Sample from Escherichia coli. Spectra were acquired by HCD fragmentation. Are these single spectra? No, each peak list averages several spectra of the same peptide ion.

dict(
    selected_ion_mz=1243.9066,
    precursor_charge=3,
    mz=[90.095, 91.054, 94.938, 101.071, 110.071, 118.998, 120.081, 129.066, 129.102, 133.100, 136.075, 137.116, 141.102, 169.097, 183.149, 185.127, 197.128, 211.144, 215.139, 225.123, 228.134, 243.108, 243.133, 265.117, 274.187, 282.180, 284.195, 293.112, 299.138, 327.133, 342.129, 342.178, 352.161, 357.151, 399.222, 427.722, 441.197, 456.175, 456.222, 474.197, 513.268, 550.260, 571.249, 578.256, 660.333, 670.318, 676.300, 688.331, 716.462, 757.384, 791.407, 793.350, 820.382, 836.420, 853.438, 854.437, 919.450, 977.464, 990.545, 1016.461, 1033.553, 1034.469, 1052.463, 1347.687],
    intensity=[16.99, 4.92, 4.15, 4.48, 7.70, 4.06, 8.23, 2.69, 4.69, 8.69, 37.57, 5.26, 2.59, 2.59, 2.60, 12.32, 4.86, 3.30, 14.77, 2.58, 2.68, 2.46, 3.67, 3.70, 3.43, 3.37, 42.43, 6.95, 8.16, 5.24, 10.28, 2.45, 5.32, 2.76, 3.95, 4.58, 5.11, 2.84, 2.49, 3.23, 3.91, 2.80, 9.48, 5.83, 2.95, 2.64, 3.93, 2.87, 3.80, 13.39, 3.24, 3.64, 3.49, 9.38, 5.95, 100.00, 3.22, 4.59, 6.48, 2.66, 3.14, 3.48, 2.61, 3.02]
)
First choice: EIPDEVHVDPYLC[+57.0215]TYYYEINN[+0.9840]QKPPFN[+0.9840]DVR (prob. 25%); alternatively EIPDEVHVDPYLC[+57.0215]TYYYEIN[+0.9840]N[+0.9840]QKPPFNDVR (prob. 20%); alternatively EIPDEVHVDPYLC[+57.0215]TYYYEIN[+0.9840]NQKPPFN[+0.9840]DVR (prob. 15%)
Too few site-determining ions to place the modification firmly.
Labelled peaks, assuming the first: 101.071 Imm-Q, 110.071 Imm-H, 120.081 Imm-F, 136.075 Imm-Y, 215.139 a2, 225.123 b2-H2O, 243.133 b2, 274.187 y2, 820.382 b7, 919.450 b8, 1016.461 b9-H2O, 1034.469 b9